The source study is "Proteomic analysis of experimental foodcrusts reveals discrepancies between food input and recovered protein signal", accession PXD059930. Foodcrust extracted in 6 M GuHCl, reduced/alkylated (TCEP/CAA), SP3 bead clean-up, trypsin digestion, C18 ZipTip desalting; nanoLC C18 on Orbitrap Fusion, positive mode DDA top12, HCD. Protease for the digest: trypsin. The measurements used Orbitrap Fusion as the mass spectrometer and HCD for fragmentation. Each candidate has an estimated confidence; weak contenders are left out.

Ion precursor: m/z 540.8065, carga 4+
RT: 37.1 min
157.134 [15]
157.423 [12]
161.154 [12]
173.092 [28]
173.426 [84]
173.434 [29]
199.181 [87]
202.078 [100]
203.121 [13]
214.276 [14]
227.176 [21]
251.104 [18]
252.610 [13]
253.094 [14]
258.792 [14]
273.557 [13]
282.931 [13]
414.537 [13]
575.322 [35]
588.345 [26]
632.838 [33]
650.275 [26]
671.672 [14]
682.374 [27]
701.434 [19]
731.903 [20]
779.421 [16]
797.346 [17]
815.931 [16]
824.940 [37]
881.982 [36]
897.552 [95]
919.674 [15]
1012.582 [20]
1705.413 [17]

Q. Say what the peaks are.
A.
y5 588.345
y6 701.434
y8 897.552
y9 1012.582
y10^2+ 575.322
y11^2+ 632.838
y12^2+ 682.374
y13^2+ 731.903
y15^2+ 824.940
b2 227.176
y15-18^2+ 815.931
a2 199.181
int TA 173.092
int N(+0.98)H 253.094

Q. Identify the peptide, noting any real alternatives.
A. LITAIGEVVN(+0.98)HDPVIGDRLK
P(correct): 99%